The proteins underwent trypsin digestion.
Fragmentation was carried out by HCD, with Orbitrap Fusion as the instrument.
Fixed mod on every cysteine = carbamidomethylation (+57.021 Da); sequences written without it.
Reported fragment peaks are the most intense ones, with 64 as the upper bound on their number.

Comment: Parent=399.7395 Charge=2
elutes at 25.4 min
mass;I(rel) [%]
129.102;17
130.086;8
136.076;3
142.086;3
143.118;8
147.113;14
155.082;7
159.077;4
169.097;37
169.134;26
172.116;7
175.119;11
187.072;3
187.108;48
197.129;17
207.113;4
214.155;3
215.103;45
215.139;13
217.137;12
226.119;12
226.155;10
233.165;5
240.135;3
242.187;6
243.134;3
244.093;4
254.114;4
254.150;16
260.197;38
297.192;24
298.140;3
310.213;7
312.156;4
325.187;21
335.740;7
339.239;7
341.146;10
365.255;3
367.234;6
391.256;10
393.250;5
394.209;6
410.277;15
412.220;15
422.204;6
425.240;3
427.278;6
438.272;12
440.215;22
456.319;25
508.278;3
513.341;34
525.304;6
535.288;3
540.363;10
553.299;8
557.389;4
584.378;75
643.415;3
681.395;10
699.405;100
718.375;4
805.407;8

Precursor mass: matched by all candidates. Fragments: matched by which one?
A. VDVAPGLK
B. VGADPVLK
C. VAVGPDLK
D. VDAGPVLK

D. Matched b and y ion counts: 5 for A, 5 for B, 3 for C and 8 for D.

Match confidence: very strong
Identified fragments: 147.113 = y1, 260.197 = y2, 456.319 = y4, 513.341 = y5, 584.378 = y6, 699.405 = y7, 215.103 = b2, 440.215 = b5, 129.102 = y1-H2O, 130.086 = y1-NH3, 242.187 = y2-H2O, 681.395 = y7-H2O, 422.204 = b5-H2O, 187.108 = a2, 412.220 = a5, 155.082 = internal-GP, 159.077 = internal-DA-CO, 169.134 = internal-PV-CO, 187.072 = internal-DA, 197.129 = internal-PV, 226.119 = internal-AGP, 244.093 = internal-DAG, 254.150 = internal-GPV, 310.213 = internal-PVL, 325.187 = internal-AGPV, 341.146 = internal-DAGP, 367.234 = internal-GPVL